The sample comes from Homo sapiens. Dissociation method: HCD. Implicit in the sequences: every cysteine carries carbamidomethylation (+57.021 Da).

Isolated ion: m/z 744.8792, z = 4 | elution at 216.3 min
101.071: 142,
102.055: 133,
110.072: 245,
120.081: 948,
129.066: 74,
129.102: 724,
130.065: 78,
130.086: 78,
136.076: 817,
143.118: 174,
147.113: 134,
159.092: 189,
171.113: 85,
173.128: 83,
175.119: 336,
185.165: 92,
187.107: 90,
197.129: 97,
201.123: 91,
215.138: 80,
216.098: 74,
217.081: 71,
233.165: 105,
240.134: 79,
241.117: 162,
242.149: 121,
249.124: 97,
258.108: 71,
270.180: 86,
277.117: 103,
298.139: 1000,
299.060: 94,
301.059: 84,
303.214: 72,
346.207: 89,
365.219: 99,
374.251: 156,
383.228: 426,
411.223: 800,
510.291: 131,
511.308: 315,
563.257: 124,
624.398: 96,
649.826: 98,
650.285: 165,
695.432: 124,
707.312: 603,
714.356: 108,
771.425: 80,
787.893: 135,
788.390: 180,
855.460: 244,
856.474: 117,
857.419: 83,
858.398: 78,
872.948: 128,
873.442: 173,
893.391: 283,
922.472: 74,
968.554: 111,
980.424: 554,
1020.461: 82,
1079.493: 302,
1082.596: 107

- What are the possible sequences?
  GALQEASEAYLVGLFEDTNLCAIHAKR
Conf.: 0.99

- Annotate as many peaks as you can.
  y1+ 175.119
y2+ 303.214
y3+ 374.251
y4+ 511.308
y5+ 624.398
y6+ 695.432
y7+ 855.460
y8+ 968.554
y9+ 1082.596
y11++ 649.826
y12++ 714.356
y13++ 787.893
y15++ 872.948
y16++ 922.472
b2+ 129.066
b3+ 242.149
b10+ 1020.461
a2+ 101.071
int(LVG) 270.180
imm. E 102.055
imm. H 110.072
imm. F 120.081
imm. Y 136.076
y13++ iso1 788.390

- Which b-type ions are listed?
  b2, b3 and b10.